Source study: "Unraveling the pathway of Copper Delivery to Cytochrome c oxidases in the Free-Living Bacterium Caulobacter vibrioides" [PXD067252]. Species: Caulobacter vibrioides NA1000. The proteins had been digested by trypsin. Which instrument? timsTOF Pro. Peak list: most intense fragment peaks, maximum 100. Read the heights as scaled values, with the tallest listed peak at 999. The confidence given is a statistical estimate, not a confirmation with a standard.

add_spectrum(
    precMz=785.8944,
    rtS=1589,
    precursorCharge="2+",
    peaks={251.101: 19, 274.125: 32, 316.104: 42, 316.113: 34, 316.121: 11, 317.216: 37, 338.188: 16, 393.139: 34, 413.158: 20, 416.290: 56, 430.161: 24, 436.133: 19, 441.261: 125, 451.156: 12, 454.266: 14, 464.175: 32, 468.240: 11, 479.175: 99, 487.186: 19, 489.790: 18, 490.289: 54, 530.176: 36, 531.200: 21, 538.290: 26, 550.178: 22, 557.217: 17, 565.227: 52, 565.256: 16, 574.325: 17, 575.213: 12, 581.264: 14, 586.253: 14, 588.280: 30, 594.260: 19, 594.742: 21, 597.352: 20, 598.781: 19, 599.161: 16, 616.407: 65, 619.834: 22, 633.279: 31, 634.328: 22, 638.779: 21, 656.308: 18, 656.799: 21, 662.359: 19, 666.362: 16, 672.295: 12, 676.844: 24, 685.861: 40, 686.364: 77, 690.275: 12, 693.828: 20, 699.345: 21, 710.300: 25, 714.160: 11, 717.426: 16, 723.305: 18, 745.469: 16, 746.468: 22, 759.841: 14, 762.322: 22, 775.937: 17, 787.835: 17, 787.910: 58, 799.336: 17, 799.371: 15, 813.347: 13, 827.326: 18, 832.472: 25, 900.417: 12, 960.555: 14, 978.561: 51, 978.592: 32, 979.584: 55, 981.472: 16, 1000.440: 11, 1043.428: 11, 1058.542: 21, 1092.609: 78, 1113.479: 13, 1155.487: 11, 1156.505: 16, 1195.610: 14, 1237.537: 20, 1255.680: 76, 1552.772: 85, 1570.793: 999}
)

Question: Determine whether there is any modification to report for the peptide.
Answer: No reportable modification.

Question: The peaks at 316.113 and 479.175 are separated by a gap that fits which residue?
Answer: The gap comes to 163.062. The residue that fits is tyrosine (Y), residue mass 163.063.

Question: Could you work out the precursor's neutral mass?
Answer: Neutral mass: 1569.774 Da; formula: (m/z − 1.00728) × 2.

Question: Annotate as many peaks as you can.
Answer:
y3 +GIK: 317.216
y4 +V: 416.290
y6 +SI: 616.407
y8^2+ +HQ: 441.261
y9 +P: 978.561
y9^2+: 489.790
y10 +N: 1092.609
y11 +Y: 1255.680
y12^2+ +D: 685.861
b3 +AED: 316.113
b4 +Y: 479.175
b6 +NP: 690.275
b7 +H: 827.326
b10 +QSI: 1155.487
b12^2+ +VG: 656.308
y9-18: 960.555
y10-17^2+: 538.290
y11-17^2+: 619.834
y12-18^2+: 676.844
b5-18: 575.213
b11-17: 1237.537
a7: 799.336
internal DYN: 393.139
internal PHQSIV: 662.359

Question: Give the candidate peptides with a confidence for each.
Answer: AEDYNPHQSIVGIK [very high, 99%]